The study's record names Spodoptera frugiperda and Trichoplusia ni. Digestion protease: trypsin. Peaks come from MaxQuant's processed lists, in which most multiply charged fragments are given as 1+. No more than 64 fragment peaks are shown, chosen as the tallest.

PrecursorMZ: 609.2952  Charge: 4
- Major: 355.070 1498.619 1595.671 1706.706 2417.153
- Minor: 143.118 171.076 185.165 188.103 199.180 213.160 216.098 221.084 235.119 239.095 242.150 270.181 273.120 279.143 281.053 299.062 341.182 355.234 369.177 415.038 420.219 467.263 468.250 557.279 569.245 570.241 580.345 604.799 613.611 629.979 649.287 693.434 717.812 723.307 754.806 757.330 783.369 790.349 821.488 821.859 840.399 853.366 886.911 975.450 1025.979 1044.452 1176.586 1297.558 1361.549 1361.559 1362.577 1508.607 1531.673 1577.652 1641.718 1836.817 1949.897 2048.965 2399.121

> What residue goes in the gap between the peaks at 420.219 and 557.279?
Between the peaks lies a gap of 137.060, matching histidine (H), for which the residue mass is 137.059.

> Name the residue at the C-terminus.
R, that is, arginine.

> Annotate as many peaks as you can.
y15 1595.67 | y16-NH3 1706.71 | y14 1498.62 | y15-CH4SO 1531.67 | y18 1949.90 | y17 1836.82 | y19 2048.97 | y15-H2O 1577.65 | b4-NH3 369.18 | b6-H2O 580.35 | y8 840.40 | precursor-H2O++++ 604.80 | internal PH 235.12 | internal IV 213.16 | y5 557.28 | y4 420.22 | b5-NH3 468.25 | internal IV-CO 185.17 | y7 783.37 | b5-H2O 467.26 | b2 216.10 | internal LQ 242.15 | b7-H2O 693.43 | b8-H2O 821.49 | y5++ 279.14 | y13 1361.56 | y13-CH4SO 1297.56 | y16-H2O++ 853.37 | b3 273.12 | a2 188.10 | internal LLQ 355.23 | y18++ 975.45 | internal GIV 270.18 | y10 1044.45

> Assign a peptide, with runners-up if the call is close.
QSGIVLLQPHGMEGM[+15.9949]GPEHSSAR [95%]

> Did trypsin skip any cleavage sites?
Zero.

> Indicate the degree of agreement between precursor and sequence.
The m/z calculates to 609.2955, so the error is -0.5 ppm.

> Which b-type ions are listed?
b2 and b3.

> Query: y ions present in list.
y4, y5, y7, y8, y10, y13, y14, y15, y17, y18 and y19.